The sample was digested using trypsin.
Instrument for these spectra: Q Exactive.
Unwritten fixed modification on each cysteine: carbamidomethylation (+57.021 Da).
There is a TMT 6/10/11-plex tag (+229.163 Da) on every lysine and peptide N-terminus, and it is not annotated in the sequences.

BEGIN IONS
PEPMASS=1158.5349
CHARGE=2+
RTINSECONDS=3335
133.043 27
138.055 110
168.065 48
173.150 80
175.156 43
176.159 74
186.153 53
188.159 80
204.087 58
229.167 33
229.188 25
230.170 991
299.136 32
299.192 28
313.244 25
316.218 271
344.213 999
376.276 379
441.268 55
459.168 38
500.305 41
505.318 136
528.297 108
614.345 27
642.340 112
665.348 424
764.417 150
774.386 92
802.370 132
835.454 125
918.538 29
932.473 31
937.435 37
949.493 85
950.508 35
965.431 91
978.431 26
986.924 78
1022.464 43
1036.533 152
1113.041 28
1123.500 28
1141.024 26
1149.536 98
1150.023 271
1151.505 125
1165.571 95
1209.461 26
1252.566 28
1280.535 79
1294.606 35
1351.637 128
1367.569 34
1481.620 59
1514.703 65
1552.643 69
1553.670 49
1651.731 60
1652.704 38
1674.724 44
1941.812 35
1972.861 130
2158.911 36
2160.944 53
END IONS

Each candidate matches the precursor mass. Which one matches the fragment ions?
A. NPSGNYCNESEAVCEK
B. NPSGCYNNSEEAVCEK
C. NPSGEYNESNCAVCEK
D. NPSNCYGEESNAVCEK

Option D, NPSNCYGEESNAVCEK. Match counts for b and y ions: 15 for A, 15 for B, 13 for C and 27 for D.

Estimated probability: 0.99
Labelled peaks: immonium C(cam) 133.043; tag ion 230.170; internal PSN 299.136; a1 316.218; b1 344.213; y1 376.276; b2 441.268; internal PSNC 459.168; a3 500.305; y2 505.318; b3 528.297; a4 614.345; b4 642.340; y3 665.348; y4 764.417; b5 802.370; y5 835.454; y6-NH3 932.473; a6 937.435; y6 949.493; b6 965.431; y15-NH3++ 978.431; y15++ 986.924; b7 1022.464; y7 1036.533; a8 1123.500; precursor-H2O++ 1149.536; precursor-NH3++ 1150.023; b8 1151.505; y8 1165.571; b9 1280.535; y9 1294.606; y10 1351.637; b10 1367.569; b11 1481.620; y11 1514.703; b12 1552.643; b13 1651.731; y12 1674.724; y15 1972.861